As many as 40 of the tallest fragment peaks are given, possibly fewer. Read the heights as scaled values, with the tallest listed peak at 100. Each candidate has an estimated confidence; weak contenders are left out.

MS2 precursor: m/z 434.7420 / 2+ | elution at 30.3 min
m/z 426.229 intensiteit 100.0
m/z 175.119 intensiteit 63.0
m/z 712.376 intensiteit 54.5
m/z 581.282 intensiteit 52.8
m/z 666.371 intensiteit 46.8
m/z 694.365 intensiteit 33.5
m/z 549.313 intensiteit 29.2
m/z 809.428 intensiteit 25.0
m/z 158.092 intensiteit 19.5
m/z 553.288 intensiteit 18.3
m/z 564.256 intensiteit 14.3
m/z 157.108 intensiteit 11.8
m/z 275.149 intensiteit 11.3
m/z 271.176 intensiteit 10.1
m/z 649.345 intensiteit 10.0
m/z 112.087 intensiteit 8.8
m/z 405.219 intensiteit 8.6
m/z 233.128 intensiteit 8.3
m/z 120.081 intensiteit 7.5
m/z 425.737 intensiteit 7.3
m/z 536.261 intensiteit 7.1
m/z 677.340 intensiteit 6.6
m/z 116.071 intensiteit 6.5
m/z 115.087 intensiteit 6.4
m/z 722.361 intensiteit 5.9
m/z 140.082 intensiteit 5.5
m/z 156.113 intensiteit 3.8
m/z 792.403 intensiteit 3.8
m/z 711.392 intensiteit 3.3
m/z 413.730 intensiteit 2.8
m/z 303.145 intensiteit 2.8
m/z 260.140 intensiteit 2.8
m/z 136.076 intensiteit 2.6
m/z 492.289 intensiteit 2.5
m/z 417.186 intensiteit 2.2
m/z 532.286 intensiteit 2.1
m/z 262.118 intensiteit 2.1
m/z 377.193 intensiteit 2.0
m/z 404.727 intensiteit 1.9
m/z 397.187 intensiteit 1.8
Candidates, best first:
1. RYGGFLR (0.99)
Chemical formula: C40H61N13O9; Mass error: -2.4 ppm; Explained intensity: 81%; Organism: Homo sapiens; Order taken from the database: G4-F5
Peaks accounted for: 175.119 (y1), 492.289 (y4), 549.313 (y5), 712.376 (y6), 377.193 (b3), 581.282 (b5), 694.365 (b6), 157.108 (y1-H2O), 158.092 (y1-NH3), 271.176 (y2-NH3), 532.286 (y5-NH3), 303.145 (b2-NH3), 417.186 (b4-NH3), 564.256 (b5-NH3), 677.340 (b6-NH3), 553.288 (a5), 666.371 (a6), 425.737 (prec-H2O²⁺), 426.229 (prec-NH3²⁺), 262.118 (internal GGF), 112.087 (immonium R-NH3), 120.081 (immonium F), 136.076 (immonium Y)

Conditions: The sample was obtained from Homo sapiens. Proteolysis was carried out with trypsin. Fragmentation was done with HCD.